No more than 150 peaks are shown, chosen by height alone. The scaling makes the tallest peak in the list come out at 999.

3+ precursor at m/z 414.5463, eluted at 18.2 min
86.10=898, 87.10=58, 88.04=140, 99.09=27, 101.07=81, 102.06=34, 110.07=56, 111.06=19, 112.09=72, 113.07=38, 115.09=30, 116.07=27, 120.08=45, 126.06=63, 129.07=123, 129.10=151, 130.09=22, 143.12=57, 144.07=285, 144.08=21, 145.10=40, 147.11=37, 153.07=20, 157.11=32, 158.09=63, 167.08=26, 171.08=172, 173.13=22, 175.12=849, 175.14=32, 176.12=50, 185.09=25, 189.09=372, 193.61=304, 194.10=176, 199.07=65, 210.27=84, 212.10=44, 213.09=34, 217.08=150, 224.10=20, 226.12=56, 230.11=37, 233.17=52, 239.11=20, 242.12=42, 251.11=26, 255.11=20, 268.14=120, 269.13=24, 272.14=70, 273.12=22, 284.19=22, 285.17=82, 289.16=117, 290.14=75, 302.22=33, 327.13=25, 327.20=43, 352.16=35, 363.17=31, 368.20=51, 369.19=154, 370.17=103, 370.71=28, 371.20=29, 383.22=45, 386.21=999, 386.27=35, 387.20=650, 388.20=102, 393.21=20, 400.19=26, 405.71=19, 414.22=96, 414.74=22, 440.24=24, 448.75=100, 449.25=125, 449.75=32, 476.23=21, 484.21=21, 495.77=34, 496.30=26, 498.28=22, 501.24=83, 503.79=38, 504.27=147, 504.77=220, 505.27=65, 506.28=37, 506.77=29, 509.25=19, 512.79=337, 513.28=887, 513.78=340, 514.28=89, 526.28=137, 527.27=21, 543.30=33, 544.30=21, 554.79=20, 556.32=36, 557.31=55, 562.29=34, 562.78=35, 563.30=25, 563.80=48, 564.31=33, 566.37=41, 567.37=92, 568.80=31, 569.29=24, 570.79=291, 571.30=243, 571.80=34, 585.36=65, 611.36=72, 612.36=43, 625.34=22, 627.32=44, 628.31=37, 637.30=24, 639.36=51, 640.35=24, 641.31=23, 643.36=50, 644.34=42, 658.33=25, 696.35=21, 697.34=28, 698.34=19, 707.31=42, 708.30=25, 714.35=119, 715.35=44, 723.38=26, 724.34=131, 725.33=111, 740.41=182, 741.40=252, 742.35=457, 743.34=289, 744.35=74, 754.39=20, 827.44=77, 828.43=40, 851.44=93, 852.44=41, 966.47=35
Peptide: DTERPSGIPNR
ID confidence: 99%
Calculated mass: 1240.6160 Da; Error: +0.9 ppm; Cleavages seen: 10 of 10
Peak assignments: 86.10 immonium L/I, 87.10 immonium L/I+i, 88.04 a1, 102.06 immonium E, 112.09 immonium R-NH3, 157.11 y1-H2O, 158.09 y1-NH3, 175.12 y1, 176.12 y1+i, 185.09 y3-NH3²⁺, 189.09 a2, 193.61 y3²⁺, 199.07 b2-H2O, 212.10 internal PN, 217.08 b2, 224.10 internal PSG-H2O, 242.12 internal PSG, 272.14 y2-NH3, 289.16 y2, 363.17 b7-H2O²⁺, 368.20 y3-H2O, 369.19 y3-NH3, 370.71 y7²⁺, 386.21 y3, 387.20 internal TER, 388.20 internal TER+i, 440.24 y8-NH3²⁺, 448.75 y8²⁺, 484.21 b4-H2O, 504.27 y9-H2O²⁺, 504.77 y9-NH3²⁺, 505.27 y9-NH3²⁺+i, 513.28 y9²⁺, 513.78 y9²⁺+i, 514.28 y9²⁺+2i, 556.32 y5, 563.80 y10²⁺, 564.31 y10²⁺+i, 625.34 y6-H2O, 643.36 y6, 723.38 y7-NH3, 725.33 b7-H2O, 740.41 y7, 743.34 b7, 744.35 b7+i

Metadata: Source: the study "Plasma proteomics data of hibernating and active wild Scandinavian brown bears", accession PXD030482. Sample from Ursus arctos arctos. Experimental condition: material: blood plasma (EDTA); extract: 50K MWCO filter permeate. Digestion enzyme: trypsin. Acquisition: HCD on Q Exactive HF.